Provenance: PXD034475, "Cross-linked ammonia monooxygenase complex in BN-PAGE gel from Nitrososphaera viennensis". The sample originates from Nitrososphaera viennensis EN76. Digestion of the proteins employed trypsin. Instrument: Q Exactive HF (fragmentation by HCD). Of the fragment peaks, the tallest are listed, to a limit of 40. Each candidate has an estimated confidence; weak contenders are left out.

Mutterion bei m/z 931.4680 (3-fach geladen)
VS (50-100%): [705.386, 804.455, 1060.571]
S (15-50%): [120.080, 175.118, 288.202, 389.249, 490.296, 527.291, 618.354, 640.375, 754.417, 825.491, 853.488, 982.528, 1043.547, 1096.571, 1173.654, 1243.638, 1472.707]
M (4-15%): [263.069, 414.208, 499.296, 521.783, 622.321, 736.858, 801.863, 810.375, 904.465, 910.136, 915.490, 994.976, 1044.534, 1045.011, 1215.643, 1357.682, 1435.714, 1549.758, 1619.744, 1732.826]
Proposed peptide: ARDAILNVENFNDM[Oxidation]IQQVSQTTLR - 99%
Theoretical neutral mass: 2791.3923 Da
Precursor mass error: -3.6 ppm
Species: Nitrososphaera viennensis
Order taken from the database: A1-A4
Peak identities: 120.08 = immonium F | 175.12 = y1 | 263.07 = internal DM[Oxidation] | 288.20 = y2 | 389.25 = y3 | 414.21 = b4 | 490.30 = y4 | 499.30 = a5 | 521.78 = y9-H2O 2+ | 527.29 = b5 | 618.35 = y5 | 622.32 = b11 2+ | 640.38 = b6 | 705.39 = y6 | 736.86 = b13 2+ | 754.42 = b7 | 801.86 = b14-NH3 2+ | 804.46 = y7 | 810.38 = b14 2+ | 825.49 = a8 | 853.49 = b8 | 910.14 = precursor-CH4SO 3+ | 915.49 = y8-NH3 | 982.53 = b9 | 994.98 = b17 2+ | 1043.55 = y9-NH3 | 1060.57 = y9 | 1096.57 = b10 | 1173.65 = y10 | 1215.64 = a11 | 1243.64 = b11 | 1357.68 = b12 | 1435.71 = y12 | 1472.71 = b13 | 1549.76 = y13 | 1619.74 = b14 | 1732.83 = b15